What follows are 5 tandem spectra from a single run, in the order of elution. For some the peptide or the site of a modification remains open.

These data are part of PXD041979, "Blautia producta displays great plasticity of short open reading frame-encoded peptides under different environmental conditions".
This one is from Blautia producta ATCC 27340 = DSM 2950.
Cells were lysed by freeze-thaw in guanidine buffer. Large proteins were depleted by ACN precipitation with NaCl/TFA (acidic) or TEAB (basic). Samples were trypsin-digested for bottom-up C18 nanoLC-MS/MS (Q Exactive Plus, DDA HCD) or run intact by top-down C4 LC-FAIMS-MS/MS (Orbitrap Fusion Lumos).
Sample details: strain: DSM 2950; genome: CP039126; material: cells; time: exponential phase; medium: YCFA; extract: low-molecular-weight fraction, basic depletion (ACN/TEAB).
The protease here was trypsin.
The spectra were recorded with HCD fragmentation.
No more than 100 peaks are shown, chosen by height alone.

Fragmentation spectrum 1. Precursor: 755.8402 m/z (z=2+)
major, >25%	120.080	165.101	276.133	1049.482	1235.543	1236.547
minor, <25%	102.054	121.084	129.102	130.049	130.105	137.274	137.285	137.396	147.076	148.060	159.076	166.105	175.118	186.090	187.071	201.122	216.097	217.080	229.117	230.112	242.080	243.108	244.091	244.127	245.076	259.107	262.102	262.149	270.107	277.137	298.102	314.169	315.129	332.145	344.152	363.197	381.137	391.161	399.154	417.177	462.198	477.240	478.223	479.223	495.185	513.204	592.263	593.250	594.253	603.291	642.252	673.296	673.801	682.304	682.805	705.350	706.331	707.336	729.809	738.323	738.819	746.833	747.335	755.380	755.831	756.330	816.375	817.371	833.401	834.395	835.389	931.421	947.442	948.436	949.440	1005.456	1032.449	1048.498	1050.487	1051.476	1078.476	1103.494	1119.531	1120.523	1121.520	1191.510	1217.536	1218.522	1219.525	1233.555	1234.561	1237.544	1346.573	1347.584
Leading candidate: FQN(deam)ATNQLDN(deam)TSR, probability 98%
Chemical formula: C61H95N19O26
Cleavages seen: 12 of 12
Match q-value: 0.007
Residues whose order the peaks leave open: none
Fragment annotation:
- y(1), 175.118
- y(2), 262.149
- y(3), 363.197
- y(4), 478.223
- y(5), 593.250
- y(6), 706.331
- y(7), 834.395
- y(8), 948.436
- y(9), 1049.482
- y(10), 1120.523
- y(11), 1235.543
- y(12)^2, 682.304
- b(2), 276.133
- b(3), 391.161
- b(4), 462.198
- y(7)-18, 816.375
- y(7)-17, 817.371
- y(9)-17, 1032.449
- y(10)-17, 1103.494
- y(11)-18, 1217.536
- y(11)-17, 1218.522
- y(12)-17, 1346.573
- y(12)-18^2, 673.296
- b(2)-17, 259.107
- p-18^2, 746.833
- N(deam)A-28 internal, 159.076
- N(deam)A internal, 187.071
- LD-28 internal, 201.122
- TN internal, 216.097
- N(deam)T internal, 217.080
- LD internal, 229.117
- NQ internal, 243.108
- QN(deam) internal, 244.091
- QN(deam)A internal, 315.129
- TNQ internal, 344.152
- Imm-F, 120.080
- Imm-F 13C, 121.084
- b(2) 13C, 277.137
- y(4) 13C, 479.223
- y(5) 13C, 594.253
- y(12)-18^2 13C, 673.801
- y(12)^2 13C, 682.805
- y(6) 13C, 707.336
- p-18^2 13C, 747.335
- y(8) 13C, 949.440
- y(9) 13C, 1050.487
- y(10) 13C, 1121.520
- y(11)-17 13C, 1219.525
- y(11) 13C, 1236.547
- y(11) 13C2, 1237.544
- y(12)-17 13C, 1347.584

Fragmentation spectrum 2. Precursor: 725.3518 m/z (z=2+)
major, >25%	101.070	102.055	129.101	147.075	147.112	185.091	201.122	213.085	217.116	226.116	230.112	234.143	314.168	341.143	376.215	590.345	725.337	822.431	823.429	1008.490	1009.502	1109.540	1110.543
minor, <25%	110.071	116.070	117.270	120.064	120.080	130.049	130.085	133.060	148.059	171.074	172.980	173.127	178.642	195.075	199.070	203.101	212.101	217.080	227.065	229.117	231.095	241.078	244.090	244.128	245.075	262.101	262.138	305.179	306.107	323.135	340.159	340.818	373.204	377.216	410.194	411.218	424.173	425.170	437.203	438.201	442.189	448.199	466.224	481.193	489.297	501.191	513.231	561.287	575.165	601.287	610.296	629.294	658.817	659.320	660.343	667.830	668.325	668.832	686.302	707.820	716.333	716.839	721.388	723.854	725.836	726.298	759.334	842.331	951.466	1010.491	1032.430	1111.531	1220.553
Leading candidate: N(deam)PQTGETMTIAASK, probability 90%
Chemical formula: C59H100N16O24S
Cleavages seen: 13 of 13
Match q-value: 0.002
Residues whose order the peaks leave open: none
Fragment annotation:
- y(1), 147.112
- y(2), 234.143
- y(3), 305.179
- y(4), 376.215
- y(5), 489.297
- y(6), 590.345
- y(7), 721.388
- y(8), 822.431
- y(9), 951.466
- y(10), 1008.490
- y(11), 1109.540
- y(13)^2, 667.830
- b(2), 213.085
- b(3), 341.143
- b(4), 442.189
- y(1)-18, 129.101
- y(1)-17, 130.085
- y(2)-17, 217.116
- y(12)-18^2, 610.296
- y(13)-18^2, 658.817
- b(2)-18, 195.075
- b(3)-18, 323.135
- b(4)-18, 424.173
- b(8)-18, 842.331
- a(2), 185.091
- p-18^2, 716.333
- p^2, 725.337
- ET-28 internal, 203.101
- QT-18 internal, 212.101
- PQ internal, 226.116
- QT internal, 230.112
- ET internal, 231.095
- Imm-Q, 101.070
- Imm-E, 102.055
- y(4) 13C, 377.216
- y(13)-18^2 13C, 659.320
- p-18^2 13C, 716.839
- p^2 13C, 725.836
- y(8) 13C, 823.429
- y(10) 13C, 1009.502
- y(11) 13C, 1110.543

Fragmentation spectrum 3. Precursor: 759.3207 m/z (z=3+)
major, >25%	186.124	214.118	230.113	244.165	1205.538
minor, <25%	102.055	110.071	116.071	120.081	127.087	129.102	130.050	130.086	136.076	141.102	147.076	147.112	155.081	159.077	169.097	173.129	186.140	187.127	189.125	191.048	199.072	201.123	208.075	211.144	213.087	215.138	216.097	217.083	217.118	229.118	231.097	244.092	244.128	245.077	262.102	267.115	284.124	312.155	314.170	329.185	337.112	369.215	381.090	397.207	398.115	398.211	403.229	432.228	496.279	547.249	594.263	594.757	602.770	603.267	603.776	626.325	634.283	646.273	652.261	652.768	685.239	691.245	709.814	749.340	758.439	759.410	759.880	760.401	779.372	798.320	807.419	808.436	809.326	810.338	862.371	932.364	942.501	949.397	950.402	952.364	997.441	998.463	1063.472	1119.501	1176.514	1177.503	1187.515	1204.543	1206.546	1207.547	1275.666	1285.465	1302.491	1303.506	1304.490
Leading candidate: MFSDM(ox)GLNSTGGLSNNSN(deam)GMPK, probability 60% / M(ox)FSDMGLNSTGGLSNNSN(deam)GMPK, probability 25%
Same sequence; the site is what is uncertain.
Fragment annotation for the leading candidate:
- y(1), 147.112
- y(2), 244.165
- y(4), 432.228
- y(5), 547.249
- y(6), 634.283
- y(8), 862.371
- y(9), 949.397
- y(11), 1119.501
- y(12), 1176.514
- b(6), 685.239
- b(7), 798.320
- y(1)-18, 129.102
- y(1)-17, 130.086
- y(9)-17, 932.364
- Imm-F, 120.081
- y(9) 13C, 950.402

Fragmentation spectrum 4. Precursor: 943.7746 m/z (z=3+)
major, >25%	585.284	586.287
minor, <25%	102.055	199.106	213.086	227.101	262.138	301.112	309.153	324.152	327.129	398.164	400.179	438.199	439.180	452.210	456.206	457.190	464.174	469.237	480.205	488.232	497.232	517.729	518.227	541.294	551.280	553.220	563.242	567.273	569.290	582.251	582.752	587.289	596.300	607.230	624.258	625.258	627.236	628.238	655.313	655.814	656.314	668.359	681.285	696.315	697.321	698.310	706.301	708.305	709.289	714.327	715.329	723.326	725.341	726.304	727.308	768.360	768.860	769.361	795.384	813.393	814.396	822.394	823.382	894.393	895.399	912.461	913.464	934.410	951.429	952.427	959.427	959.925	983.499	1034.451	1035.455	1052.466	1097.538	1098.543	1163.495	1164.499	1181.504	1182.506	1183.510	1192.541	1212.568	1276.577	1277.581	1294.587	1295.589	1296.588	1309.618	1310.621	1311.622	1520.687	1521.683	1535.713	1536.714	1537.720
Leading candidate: VN(deam)GQYYPAGTEIPEPDNAVVEPPEDK, probability 85% / VNGQ(deam)YYPAGTEIPEPDNAVVEPPEDK, probability 10%
Same sequence; the site is what is uncertain.
Chemical formula: C125H185N29O46
Cleavages seen: 17 of 25
Residues whose order the peaks leave open: V1-Q4, P7-A8, G9-T10, P13-E14, P23-E24, D25-K26
Fragment annotation for the leading candidate:
- y(2), 262.138
- y(4), 488.232
- y(5), 585.284
- y(6), 714.327
- y(7), 813.393
- y(8), 912.461
- y(9), 983.499
- y(10), 1097.538
- y(11), 1212.568
- y(12), 1309.618
- y(12)^2, 655.313
- y(14), 1535.713
- y(14)^2, 768.360
- b(4), 400.179
- b(5), 563.242
- b(6), 726.304
- b(8), 894.393
- b(10), 1052.466
- b(11), 1181.504
- b(12), 1294.587
- b(14), 1520.687
- y(5)-18, 567.273
- y(6)-18, 696.315
- y(7)-18, 795.384
- b(10)-18, 1034.451
- b(11)-18, 1163.495
- b(12)-18, 1276.577
- a(6), 698.310
- PE-28 internal, 199.106
- PD internal, 213.086
- PE internal, 227.101
- N(deam)GQ internal, 301.112
- PEP internal, 324.152
- PDN internal, 327.129
- PDNA internal, 398.164
- PEPD internal, 439.180
- PAGTE internal, 456.206
- N(deam)GQY internal, 464.174
- PDNAV internal, 497.232
- PEPDN internal, 553.220
- PAGTEI internal, 569.290
- PDNAVV internal, 596.300
- PEPDNA internal, 624.258
- Imm-E, 102.055
- y(5) 13C, 586.287
- y(5) 13C2, 587.289
- PEPDNA internal 13C, 625.258
- y(12)^2 13C, 655.814
- y(12)^2 13C2, 656.314
- y(6)-18 13C, 697.321
- y(6) 13C, 715.329
- b(6) 13C, 727.308
- y(14)^2 13C, 768.860
- y(14)^2 13C2, 769.361
- y(7) 13C, 814.396
- b(8) 13C, 895.399
- y(8) 13C, 913.464
- b(10)-18 13C, 1035.455
- y(10) 13C, 1098.543
- b(11)-18 13C, 1164.499
- b(11) 13C, 1182.506
- b(11) 13C2, 1183.510
- b(12)-18 13C, 1277.581
- b(12) 13C, 1295.589
- b(12) 13C2, 1296.588
- y(12) 13C, 1310.621
- y(12) 13C2, 1311.622
- b(14) 13C, 1521.683
- y(14) 13C, 1536.714
- y(14) 13C2, 1537.720

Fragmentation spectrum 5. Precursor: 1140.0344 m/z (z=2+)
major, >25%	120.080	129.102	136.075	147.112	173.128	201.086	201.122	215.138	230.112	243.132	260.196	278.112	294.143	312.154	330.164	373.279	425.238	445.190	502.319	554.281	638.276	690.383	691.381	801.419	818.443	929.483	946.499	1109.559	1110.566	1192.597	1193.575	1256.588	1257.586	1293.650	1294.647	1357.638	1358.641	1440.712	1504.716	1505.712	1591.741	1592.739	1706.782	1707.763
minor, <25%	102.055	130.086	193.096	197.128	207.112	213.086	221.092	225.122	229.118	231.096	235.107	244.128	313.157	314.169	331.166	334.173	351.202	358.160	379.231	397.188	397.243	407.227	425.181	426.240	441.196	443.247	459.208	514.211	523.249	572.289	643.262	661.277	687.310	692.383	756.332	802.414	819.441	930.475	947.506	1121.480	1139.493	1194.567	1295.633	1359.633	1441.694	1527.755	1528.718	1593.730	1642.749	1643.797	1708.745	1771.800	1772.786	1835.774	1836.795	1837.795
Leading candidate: EISLEDSFTM(ox)YQQGMELLK picked at isotope +1, probability 99%
Chemical formula: C99H156N22O35S2
Cleavages seen: 16 of 18
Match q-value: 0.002
Residues whose order the peaks leave open: E1-I2, G14-M15
Fragment annotation:
- y(1), 147.112
- y(2), 260.196
- y(3), 373.279
- y(4), 502.319
- y(6), 690.383
- y(7), 818.443
- y(8), 946.499
- y(9), 1109.559
- y(10), 1256.588
- y(11), 1357.638
- y(12), 1504.716
- y(13), 1591.741
- y(14), 1706.782
- b(2), 243.132
- b(3), 330.164
- b(4), 443.247
- b(5), 572.289
- b(6), 687.310
- y(1)-18, 129.102
- y(1)-17, 130.086
- y(7)-17, 801.419
- y(10)-64, 1192.597
- y(11)-64, 1293.650
- y(12)-64, 1440.712
- y(15)-64, 1771.800
- b(2)-18, 225.122
- b(3)-18, 312.154
- b(4)-18, 425.238
- b(5)-18, 554.281
- b(7)-18, 756.332
- a(1), 102.055
- a(2), 215.138
- IS-28 internal, 173.128
- IS internal, 201.122
- SF-28 internal, 207.112
- SF internal, 235.107
- LED internal, 358.160
- SLED internal, 445.190
- Imm-F, 120.080
- Imm-Y, 136.075
- b(3)-18 13C, 313.157
- b(3) 13C, 331.166
- b(4)-18 13C, 426.240
- y(6) 13C, 691.381
- y(6) 13C2, 692.383
- y(7) 13C, 819.441
- y(8) 13C, 947.506
- y(9) 13C, 1110.566
- y(10) 13C, 1257.586
- y(11)-64 13C, 1294.647
- y(11) 13C, 1358.641
- y(12) 13C, 1505.712
- y(13) 13C, 1592.739
- y(13) 13C2, 1593.730